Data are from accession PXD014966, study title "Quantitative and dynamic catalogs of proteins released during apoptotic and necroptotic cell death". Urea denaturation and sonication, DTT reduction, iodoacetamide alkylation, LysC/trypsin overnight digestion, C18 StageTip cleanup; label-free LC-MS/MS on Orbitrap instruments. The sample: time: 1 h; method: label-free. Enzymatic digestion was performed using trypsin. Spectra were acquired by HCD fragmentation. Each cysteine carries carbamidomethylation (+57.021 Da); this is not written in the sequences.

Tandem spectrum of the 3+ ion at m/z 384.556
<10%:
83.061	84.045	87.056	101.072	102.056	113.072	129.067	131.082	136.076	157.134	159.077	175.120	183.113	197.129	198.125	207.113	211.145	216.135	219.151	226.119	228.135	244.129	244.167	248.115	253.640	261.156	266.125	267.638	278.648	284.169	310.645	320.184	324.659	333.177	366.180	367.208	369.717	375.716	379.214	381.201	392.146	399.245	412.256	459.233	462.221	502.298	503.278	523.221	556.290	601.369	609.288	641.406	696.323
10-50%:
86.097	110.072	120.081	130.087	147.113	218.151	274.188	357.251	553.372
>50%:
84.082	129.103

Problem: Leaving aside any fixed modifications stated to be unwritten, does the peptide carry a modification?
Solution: No modifications to list.

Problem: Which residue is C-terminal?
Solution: Lysine, symbol K.

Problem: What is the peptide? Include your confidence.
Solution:
#1 KEGVHGGLINK (confidence 98%)

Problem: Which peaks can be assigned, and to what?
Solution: y(1) = 147.113, y(2) = 261.156, y(2)^2 = 131.082, y(4)^2 = 244.167, y(6) = 601.369, y(7)^2 = 369.717, b(7)^2 = 333.177, b(10)^2 = 503.278, y(1)-H2O = 129.103, y(1)-NH3 = 130.087, y(2)-NH3 = 244.129, b(5)-NH3^2 = 267.638, b(7)-NH3^2 = 324.659, b(8)-NH3^2 = 381.201, int GGL = 228.135, Imm-E-H2O = 84.045, Imm-K-NH3 = 84.082, Imm-L/I = 86.097, Imm-N = 87.056, Imm-E = 102.056, Imm-H = 110.072

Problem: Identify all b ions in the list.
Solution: b7 and b10.

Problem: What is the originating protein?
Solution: Profilin-1 (PFN1, P07737), residues 116 to 126.

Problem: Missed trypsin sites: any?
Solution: Total missed: 1 (after K1).